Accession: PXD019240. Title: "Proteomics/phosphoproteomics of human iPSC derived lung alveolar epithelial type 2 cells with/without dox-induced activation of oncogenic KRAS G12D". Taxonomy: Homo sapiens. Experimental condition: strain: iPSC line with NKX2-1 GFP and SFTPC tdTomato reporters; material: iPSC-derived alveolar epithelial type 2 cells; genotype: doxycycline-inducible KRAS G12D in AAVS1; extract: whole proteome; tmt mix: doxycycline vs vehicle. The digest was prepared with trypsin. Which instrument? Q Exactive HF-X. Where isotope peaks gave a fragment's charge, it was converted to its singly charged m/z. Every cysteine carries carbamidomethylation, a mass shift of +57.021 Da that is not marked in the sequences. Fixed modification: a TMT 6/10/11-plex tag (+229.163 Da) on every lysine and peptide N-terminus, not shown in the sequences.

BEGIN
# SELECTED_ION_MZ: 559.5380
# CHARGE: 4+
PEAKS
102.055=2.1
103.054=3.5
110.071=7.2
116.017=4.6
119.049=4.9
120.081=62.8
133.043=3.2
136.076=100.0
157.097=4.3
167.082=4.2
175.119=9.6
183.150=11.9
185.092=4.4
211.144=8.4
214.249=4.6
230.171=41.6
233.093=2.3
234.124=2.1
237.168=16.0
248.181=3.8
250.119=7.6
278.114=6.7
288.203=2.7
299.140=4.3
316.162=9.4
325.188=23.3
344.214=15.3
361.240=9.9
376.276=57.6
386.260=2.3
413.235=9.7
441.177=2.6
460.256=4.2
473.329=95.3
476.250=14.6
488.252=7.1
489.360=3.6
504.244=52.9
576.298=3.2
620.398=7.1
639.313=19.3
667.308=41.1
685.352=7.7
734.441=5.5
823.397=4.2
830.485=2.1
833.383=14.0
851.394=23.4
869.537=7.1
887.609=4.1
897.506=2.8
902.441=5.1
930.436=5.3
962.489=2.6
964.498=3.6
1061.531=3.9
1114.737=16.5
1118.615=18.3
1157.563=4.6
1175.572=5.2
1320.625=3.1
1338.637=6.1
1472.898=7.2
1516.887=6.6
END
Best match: NCYPSPLNYYNFPK [99%]
Modifications: only the fixed ones; Monoisotopic mass: 2234.1236 Da; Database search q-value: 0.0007; Stretches of unproven order: P4-S5, P6-L7
Peak assignments: Y immonium (136.08) | y2+ (473.33) | F immonium (120.08) | y1+ (376.28) | b2+ (504.24) | whole tag (230.17) | b3+ (667.31) | b5+ (851.39) | internal PLN (325.19) | a3+ (639.31) | y2++ (237.17) | b1+ (344.21) | a2+ (476.25) | b5-H2O+ (833.38) | internal PL-CO (183.15) | internal PL (211.14) | internal NY-CO (250.12) | y3+ (620.40) | internal PLNY (488.25) | internal NY (278.11) | b9+ (1338.64) | y4+ (734.44) | b6-H2O+ (930.44) | b8+ (1175.57) | b8-H2O+ (1157.56) | internal PS (185.09) | internal PS-CO (157.10) | internal PS-H2O (167.08) | a5+ (823.40) | b7+ (1061.53) | C(cam) immonium (133.04) | b9-H2O+ (1320.63) | y5+ (897.51) | internal NYY (441.18)